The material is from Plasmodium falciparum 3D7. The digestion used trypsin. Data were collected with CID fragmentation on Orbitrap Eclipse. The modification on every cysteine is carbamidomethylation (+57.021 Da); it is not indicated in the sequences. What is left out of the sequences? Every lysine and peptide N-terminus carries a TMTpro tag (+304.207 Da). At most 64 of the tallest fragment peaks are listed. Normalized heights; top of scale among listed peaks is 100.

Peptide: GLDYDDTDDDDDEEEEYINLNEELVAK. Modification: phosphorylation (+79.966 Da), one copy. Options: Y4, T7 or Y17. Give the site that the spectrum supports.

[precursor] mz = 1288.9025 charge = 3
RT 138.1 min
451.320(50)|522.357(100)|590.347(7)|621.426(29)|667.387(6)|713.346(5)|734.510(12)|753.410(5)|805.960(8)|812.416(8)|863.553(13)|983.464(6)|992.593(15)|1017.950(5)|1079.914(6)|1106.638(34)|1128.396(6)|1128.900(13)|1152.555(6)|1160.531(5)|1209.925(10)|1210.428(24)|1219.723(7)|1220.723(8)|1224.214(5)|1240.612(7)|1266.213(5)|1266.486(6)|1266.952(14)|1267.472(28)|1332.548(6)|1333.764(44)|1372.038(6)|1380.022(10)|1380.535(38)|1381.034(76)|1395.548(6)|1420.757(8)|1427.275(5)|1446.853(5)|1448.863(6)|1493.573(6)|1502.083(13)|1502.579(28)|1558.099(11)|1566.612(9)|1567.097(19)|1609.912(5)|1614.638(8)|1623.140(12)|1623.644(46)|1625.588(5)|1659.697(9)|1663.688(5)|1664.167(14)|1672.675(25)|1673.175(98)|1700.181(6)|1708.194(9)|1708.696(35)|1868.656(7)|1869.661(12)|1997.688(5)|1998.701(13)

Localized to T7: GLDYDDT(ph)DDDDDEEEEYINLNEELVAK. ion(s): b4 at 753.410 and b6 at 983.464 | fits: T7 | does not fit: Y4. Fits T7, not Y17: y11 at 1609.912, b13 at 1868.656 and b14 at 1997.688.

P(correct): 95%
What each peak is:
451.320,y1
522.357,y2
590.347,b3
621.426,y3
667.387,y9++
734.510,y4
753.410,b4
863.553,y5
983.464,b6
992.593,y6
1106.638,y7
1219.723,y8
1220.723,y8 isotope
1333.764,y9
1446.853,y10
1609.912,y11
1868.656,b13
1869.661,b13 isotope
1997.688,b14